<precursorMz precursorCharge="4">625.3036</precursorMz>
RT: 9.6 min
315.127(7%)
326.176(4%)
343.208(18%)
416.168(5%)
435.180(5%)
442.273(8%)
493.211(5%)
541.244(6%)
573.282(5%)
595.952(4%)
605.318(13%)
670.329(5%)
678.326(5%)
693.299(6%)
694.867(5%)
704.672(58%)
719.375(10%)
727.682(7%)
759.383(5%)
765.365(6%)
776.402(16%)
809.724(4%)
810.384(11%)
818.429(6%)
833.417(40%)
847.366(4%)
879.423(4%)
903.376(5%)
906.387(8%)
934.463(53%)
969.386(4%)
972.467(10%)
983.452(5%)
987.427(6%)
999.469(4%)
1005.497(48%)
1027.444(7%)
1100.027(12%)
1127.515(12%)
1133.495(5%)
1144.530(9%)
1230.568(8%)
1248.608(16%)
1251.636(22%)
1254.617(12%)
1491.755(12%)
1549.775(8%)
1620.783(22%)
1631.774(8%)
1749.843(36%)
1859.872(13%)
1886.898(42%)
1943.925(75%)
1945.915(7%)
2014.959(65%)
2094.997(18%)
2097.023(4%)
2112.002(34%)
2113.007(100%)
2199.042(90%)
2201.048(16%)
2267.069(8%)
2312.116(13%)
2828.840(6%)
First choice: ADLSPAGHEEAKRGGQALRDAGYE (prob. 90%)
Mods: none; Precursor mass error: -3.7 ppm; Bond coverage: 10 of 23; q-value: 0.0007; Source protein: Phosphoglycerate mutase 1 (Pgam1, Q9DBJ1); Residues: 28-51; Species: Mus musculus; Measured neutral mass: 2497.185 Da; Order not shown by the fragments: A11-E24
Annotated peaks: 2199.04 (y(21)); 1943.93 (y(18)); 2014.96 (y(19)); 704.67 (y(20)^3); 1886.90 (y(17)); 1749.84 (y(16)); 2112.00 (y(20)); 1620.78 (y(15)); 2095.00 (y(20)-NH3); 2312.12 (y(22)); 1491.76 (y(14)); 1100.03 (y(21)^2); 972.47 (y(18)^2); 999.47 (y(19)-NH3^2); 809.72 (y(23)^3)

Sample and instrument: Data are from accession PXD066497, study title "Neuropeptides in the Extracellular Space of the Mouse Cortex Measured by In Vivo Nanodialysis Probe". Derived from Mus musculus. Neuropeptides in the extracellular space of mouse primary somatosensory cortex were sampled in vivo with a membrane-free silicon nanodialysis probe and analysed by LC-MS (DDA-PASEF discovery, PRM-PASEF targeted). Somatosensory cortex tissue extracts were analysed by DDA to build a spectral library and to compare peptides with local mRNA expression. Digestion: none; peptides measured without protease treatment. MS/MS acquired on timsTOF Pro.